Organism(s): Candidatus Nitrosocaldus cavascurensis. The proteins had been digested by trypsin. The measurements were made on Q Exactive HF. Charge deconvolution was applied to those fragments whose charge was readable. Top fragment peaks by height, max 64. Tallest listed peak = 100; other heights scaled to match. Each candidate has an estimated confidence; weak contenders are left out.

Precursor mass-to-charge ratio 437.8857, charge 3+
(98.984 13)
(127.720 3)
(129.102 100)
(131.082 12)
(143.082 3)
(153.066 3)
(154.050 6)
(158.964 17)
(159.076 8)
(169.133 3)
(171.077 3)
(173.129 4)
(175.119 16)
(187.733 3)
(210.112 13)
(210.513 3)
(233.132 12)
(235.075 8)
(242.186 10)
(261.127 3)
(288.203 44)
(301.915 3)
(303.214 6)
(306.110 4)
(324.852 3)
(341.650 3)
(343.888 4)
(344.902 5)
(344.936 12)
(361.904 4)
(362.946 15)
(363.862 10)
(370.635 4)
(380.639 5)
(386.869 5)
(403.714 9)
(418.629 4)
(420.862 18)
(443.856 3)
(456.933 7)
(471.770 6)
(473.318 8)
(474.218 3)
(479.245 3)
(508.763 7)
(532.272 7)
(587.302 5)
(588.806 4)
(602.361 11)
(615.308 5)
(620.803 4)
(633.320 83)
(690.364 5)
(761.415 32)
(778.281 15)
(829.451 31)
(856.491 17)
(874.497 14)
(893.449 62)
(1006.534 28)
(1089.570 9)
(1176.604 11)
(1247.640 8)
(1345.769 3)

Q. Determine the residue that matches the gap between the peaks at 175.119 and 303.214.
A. The residue mass of lysine (K) is 128.095, which matches the gap of 128.095.

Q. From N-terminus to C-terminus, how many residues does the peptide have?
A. A total of 12 residues.

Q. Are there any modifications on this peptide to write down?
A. Yes, list oxidation on M3 and oxidation on M7.

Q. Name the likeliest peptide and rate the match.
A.
1. ASM[+15.9949]ISGM[+15.9949]EGLKR, probability 0.99

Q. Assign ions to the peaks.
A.
131.082  a2
159.076  b2
175.119  y1
303.214  y2
306.110  b3
403.714  y7²⁺
473.318  y4
588.806  y11-CH4SO²⁺
602.361  y5
620.803  y11²⁺
829.451  y8-CH4SO
893.449  y8
1006.534  y9
1089.570  y10-CH4SO
1176.604  y11-CH4SO

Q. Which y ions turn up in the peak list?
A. y1, y2, y4, y5, y7, y8, y9 and y11.

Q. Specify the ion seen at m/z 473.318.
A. The ion at m/z 473.318 is y4, corresponding to the last 4 residues (GLKR), charge 1+.